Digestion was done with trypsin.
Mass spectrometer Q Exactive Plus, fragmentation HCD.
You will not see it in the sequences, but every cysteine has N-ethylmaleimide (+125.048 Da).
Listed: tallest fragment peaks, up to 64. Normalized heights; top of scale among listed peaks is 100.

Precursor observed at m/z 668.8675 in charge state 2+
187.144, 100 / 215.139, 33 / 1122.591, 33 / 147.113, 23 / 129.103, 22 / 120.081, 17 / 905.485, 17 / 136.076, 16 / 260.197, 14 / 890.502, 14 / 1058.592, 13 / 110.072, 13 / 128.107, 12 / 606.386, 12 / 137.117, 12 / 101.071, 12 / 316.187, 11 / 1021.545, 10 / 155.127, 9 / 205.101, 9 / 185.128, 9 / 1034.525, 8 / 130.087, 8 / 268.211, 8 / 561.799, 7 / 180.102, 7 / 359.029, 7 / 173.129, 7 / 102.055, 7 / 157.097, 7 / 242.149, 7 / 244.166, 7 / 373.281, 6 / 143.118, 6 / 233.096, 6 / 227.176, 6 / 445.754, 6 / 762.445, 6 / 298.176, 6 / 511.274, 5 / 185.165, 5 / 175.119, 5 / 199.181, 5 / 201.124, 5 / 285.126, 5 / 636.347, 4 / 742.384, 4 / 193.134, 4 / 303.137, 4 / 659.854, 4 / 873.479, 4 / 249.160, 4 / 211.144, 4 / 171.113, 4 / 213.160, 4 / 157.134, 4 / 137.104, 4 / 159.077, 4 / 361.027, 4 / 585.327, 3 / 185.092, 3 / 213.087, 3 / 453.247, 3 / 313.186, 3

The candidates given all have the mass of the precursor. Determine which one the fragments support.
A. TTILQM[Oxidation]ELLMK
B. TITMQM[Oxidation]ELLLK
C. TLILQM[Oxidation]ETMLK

Choose B, TITMQM[Oxidation]ELLLK.

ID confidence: secure
Ions assigned: 147.113 is y1+; 260.197 is y2+; 373.281 is y3+; 762.445 is y6+; 890.502 is y7+; 445.754 is y7++; 1021.545 is y8+; 511.274 is y8++; 1122.591 is y9+; 561.799 is y9++; 215.139 is b2+; 316.187 is b3+; 129.103 is y1-H2O+; 130.087 is y1-NH3+; 873.479 is y7-NH3+; 1058.592 is y9-CH4SO+; 298.176 is b3-H2O+; 187.144 is a2+; 659.854 is p-H2O++; 199.181 is int. LL-CO; 205.101 is int. TM-CO; 227.176 is int. LL; 233.096 is int. TM; 101.071 is imm Q; 102.055 is imm E